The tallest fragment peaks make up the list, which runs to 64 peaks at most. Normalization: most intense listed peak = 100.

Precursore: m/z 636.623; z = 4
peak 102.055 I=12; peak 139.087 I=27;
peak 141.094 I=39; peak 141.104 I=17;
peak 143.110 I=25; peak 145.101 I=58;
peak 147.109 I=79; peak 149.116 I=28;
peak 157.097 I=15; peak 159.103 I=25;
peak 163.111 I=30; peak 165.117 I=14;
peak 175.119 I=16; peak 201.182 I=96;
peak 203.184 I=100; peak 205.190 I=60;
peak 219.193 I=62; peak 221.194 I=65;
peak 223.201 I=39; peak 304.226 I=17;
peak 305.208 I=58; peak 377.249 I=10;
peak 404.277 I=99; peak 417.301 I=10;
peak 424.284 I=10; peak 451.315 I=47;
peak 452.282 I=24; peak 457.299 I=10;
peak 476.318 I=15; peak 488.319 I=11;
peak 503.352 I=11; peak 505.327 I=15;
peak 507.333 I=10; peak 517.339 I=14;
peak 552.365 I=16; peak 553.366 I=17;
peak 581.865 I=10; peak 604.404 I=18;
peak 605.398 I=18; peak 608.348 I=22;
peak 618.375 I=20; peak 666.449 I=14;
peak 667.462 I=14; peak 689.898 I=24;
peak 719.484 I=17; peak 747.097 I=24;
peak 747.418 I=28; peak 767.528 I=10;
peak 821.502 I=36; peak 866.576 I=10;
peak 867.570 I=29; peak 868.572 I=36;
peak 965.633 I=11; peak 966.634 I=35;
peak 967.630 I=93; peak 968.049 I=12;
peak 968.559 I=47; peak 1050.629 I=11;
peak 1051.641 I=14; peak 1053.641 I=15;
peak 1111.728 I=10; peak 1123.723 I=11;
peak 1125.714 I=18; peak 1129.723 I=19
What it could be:
1. (itraq8)-VVDK(itraq8)DSEEAEIIRK(itraq8): 90%
Calculated monoisotopic mass: 2542.4734 Da
Backbone bonds with an ion: 9 of 13
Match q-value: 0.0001
Assigned peaks:
* 451.315 = y1
* 417.301 = y4²⁺
* 517.339 = y6²⁺
* 581.865 = y7²⁺
* 689.898 = y9²⁺
* 747.418 = y10²⁺
* 404.277 = b1
* 503.352 = b2
* 618.375 = b3
* 102.055 = imm E

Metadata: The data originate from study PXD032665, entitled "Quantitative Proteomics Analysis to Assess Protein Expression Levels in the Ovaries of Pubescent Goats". The sample material stems from Capra hircus. The proteins underwent trypsin digestion. What were the spectra measured on? Q Exactive HF.